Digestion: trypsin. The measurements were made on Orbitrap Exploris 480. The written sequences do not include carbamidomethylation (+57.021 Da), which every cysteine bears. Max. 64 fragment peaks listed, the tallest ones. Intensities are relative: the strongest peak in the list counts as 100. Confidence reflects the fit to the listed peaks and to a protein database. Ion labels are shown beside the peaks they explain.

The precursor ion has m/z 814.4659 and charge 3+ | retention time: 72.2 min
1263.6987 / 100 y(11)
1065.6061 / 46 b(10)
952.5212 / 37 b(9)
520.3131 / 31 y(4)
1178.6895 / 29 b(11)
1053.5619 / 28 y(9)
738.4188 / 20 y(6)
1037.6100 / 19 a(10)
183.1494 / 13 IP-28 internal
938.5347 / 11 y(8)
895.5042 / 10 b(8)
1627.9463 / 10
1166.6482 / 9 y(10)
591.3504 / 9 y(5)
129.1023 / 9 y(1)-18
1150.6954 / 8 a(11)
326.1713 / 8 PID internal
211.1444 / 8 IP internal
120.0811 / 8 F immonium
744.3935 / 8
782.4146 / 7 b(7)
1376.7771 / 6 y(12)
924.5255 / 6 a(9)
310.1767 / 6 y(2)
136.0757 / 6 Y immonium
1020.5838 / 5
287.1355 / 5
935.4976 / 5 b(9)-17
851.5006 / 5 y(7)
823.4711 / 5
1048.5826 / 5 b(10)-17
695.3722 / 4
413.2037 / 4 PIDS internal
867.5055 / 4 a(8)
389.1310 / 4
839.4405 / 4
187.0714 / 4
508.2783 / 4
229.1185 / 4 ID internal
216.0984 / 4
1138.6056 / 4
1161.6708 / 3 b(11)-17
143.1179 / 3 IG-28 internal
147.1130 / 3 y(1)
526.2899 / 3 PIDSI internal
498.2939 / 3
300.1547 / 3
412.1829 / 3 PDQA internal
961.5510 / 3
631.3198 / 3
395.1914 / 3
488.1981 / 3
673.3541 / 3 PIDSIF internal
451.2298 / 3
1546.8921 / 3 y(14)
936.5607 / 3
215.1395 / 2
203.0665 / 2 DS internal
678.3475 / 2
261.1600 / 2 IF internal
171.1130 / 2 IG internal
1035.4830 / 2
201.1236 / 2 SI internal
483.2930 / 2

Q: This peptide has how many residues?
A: 22 residues in total.

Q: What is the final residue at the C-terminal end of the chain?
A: Lysine, i.e. K.

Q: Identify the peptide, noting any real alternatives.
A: NKKPDQAIGIIPIDSIFAPIYK, high

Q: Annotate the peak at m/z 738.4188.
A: m/z 738.4188: y(6), the last 6 residues (FAPIYK), charge 1+.

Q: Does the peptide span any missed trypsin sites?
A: The enzyme failed to cut after K2, giving a count of 1.

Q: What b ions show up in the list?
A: b7, b8, b9, b10 and b11.